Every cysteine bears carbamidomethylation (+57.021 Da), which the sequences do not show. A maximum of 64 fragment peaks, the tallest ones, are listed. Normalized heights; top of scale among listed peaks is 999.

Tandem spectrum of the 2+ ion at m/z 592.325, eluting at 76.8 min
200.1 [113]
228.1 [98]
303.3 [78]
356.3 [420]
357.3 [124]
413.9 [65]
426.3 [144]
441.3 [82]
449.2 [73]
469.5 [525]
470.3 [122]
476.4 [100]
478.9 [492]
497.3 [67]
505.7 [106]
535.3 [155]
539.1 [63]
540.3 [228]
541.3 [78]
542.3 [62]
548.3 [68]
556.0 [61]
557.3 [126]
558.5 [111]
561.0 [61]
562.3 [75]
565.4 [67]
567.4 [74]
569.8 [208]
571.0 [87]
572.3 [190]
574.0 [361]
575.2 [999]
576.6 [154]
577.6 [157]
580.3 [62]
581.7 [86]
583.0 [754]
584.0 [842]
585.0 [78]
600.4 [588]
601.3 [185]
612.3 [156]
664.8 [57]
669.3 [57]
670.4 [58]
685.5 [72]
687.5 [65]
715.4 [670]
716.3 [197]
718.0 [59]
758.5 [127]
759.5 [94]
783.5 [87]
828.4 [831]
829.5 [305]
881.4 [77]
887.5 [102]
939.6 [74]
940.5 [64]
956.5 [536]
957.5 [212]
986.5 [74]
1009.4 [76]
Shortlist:
  LNQLNTPDLR (prob. 55%)
  LQNLNTPDLR (prob. 15%)
The order of two neighbouring residues is in doubt.
Precursor neutral mass: 1182.635 Da
Ions assigned for the leading candidate:
m/z 601.3: y5
m/z 715.4: y6
m/z 828.4: y7
m/z 956.5: y8
m/z 478.9: y8(2+)
m/z 228.1: b2
m/z 356.3: b3
m/z 469.5: b4
m/z 1009.4: b9
m/z 565.4: b5-H2O
m/z 200.1: a2
m/z 441.3: a4
m/z 583.0: precursor-H2O(2+)
m/z 357.3: b3 M+1
m/z 470.3: b4 M+1
m/z 716.3: y6 M+1
m/z 829.5: y7 M+1
m/z 957.5: y8 M+1

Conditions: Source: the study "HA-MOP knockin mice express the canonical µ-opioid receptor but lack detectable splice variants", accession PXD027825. The sample under study is from Mus musculus. Recorded for this sample: material: brain HA immunoprecipitate, HA-MOP gel band; genotype: HA-MOP knock-in (HA-tagged Oprm1); treatment: fentanyl; dose: 300 µg/kg i.p; time: 15 min; extract: anti-HA immunoprecipitation, in-gel tryptic digest. Proteolysis was carried out with trypsin. The instrument in this experiment was LTQ Orbitrap Velos; ions were fragmented by CID. MS2 resolution: low (0.5 m/z tolerance).